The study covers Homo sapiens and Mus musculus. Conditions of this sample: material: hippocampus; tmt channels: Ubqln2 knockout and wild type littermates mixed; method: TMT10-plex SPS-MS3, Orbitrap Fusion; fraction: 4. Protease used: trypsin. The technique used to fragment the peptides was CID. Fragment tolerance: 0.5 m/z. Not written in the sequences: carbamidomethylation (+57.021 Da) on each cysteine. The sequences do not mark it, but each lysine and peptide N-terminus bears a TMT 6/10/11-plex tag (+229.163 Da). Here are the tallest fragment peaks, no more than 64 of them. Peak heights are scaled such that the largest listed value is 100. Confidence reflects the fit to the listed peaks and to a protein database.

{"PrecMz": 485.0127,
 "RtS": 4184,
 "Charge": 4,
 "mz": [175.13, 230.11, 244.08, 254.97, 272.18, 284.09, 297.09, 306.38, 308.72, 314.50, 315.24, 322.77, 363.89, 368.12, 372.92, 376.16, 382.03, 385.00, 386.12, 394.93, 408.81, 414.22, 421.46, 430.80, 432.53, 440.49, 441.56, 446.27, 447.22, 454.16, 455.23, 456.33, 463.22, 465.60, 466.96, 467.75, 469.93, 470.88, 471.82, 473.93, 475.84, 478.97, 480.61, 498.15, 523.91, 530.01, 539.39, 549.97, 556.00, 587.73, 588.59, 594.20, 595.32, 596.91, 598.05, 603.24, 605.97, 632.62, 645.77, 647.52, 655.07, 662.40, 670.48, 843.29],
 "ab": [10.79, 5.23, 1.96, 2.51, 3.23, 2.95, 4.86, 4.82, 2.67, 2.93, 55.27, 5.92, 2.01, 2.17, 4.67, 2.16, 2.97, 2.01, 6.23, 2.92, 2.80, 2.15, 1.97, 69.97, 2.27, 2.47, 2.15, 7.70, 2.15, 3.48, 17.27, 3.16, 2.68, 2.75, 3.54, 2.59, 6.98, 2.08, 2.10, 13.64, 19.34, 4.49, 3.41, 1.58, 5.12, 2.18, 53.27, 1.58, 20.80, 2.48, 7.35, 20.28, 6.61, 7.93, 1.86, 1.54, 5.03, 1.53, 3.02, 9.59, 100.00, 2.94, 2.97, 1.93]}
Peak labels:
y_1	175.13
y_2	272.18
y_3^2	315.24
b_5^2	430.80
y_5^2	446.27
y_6^2	539.39
b_9^3	556.00
y_8^2	647.52
b_8^2	655.07
Top candidate: REETDWFDKPR (prob. 0.99)
Modified residues: only the fixed ones | Chemical formula: C81[13C]8H135N21[15N]2O25 | Calculated monoisotopic mass: 1936.0209 Da | Mass error: +0.4 ppm | Backbone bonds with an ion: 6 of 10 | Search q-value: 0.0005